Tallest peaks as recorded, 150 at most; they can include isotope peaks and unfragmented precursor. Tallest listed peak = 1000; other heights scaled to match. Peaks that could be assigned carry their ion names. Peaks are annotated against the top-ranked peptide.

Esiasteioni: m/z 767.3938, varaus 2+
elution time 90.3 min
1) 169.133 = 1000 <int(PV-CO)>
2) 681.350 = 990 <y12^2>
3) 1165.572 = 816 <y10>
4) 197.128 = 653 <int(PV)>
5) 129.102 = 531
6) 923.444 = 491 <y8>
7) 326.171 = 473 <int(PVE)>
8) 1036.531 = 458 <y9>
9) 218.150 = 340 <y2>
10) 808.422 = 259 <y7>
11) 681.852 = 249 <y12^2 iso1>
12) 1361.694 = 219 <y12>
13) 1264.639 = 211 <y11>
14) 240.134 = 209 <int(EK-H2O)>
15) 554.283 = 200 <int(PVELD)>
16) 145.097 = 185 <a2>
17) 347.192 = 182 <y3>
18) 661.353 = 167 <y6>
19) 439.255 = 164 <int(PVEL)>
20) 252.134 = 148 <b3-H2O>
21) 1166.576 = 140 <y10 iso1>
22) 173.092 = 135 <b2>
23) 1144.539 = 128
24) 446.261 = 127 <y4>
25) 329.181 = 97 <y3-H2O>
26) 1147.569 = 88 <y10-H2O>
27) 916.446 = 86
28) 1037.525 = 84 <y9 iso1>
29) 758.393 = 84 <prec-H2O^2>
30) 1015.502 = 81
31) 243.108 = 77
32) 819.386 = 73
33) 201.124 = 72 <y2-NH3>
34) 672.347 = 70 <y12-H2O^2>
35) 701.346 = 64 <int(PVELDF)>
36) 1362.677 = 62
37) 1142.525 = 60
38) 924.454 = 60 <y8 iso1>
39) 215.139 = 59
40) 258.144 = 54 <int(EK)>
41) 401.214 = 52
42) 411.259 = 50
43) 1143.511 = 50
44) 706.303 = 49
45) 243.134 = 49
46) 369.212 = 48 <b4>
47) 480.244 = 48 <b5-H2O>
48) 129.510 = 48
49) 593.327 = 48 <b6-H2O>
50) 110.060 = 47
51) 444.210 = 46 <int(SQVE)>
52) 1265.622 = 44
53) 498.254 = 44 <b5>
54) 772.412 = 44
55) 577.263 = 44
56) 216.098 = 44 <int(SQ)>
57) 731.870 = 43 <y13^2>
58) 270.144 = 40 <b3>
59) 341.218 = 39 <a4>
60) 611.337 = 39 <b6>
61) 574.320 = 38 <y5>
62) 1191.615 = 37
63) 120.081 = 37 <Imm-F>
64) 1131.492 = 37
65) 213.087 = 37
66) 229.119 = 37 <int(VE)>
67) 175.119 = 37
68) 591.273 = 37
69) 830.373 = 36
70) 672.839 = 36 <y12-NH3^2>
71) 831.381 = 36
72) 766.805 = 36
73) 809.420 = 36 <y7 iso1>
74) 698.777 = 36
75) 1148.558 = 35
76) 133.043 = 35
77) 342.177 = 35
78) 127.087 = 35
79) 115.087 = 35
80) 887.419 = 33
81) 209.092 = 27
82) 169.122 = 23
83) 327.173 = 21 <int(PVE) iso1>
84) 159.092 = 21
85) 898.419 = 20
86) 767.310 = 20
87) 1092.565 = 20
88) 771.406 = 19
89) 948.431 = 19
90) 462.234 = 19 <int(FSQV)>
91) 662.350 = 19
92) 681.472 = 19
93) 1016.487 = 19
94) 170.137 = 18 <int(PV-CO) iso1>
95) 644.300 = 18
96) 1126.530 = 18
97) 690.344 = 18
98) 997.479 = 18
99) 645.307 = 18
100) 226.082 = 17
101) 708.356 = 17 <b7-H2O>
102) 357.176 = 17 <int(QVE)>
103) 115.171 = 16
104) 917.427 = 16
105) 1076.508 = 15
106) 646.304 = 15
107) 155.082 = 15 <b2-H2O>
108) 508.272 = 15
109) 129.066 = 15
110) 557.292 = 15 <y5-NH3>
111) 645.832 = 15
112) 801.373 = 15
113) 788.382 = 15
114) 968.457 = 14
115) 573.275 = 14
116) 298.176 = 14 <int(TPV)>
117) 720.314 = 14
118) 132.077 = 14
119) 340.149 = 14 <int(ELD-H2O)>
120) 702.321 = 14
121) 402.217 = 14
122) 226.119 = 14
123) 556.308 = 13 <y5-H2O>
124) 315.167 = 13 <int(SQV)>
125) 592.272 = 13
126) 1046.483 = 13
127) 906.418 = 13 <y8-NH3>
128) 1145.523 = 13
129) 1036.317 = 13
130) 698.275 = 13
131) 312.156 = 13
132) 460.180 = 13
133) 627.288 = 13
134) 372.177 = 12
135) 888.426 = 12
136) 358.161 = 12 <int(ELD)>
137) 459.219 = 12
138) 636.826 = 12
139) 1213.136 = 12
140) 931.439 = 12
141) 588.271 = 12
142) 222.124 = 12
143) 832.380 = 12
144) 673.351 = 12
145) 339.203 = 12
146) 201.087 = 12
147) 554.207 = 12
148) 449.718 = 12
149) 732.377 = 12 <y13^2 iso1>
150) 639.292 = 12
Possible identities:
* ATPVELDFSQVEKA [secure]
Explained intensity: 76%; Backbone bonds with an ion: 12 of 13; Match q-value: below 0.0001; Protein: Transcription termination/antitermination protein NusG (nusG, P0AFG1); Residues: 168-181; Protein's organism: Escherichia coli; Neutral mass: 1532.773 Da; Order not fixed by the main ion series: K13-A14
Probably co-isolated: LEEVNAELEQPDVWNEPER, charge 3, m/z 766.03; its peaks: y1 175.12, b2 243.13, b3 372.18, y3 401.21, y5 644.30, y6 830.37

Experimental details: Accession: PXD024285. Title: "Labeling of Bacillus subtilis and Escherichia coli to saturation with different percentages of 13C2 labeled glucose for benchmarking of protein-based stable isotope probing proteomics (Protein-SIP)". The study's record names Escherichia coli and Bacillus subtilis subsp. subtilis 6051-HGW. The sample: strain: K12; material: cells; medium: M9 minimal medium with glucose; treatment: glucose-2-13C labeling; dose: 0% 13C2 glucose (natural abundance). The digesting enzyme was trypsin. These are HCD spectra acquired on Q Exactive Plus.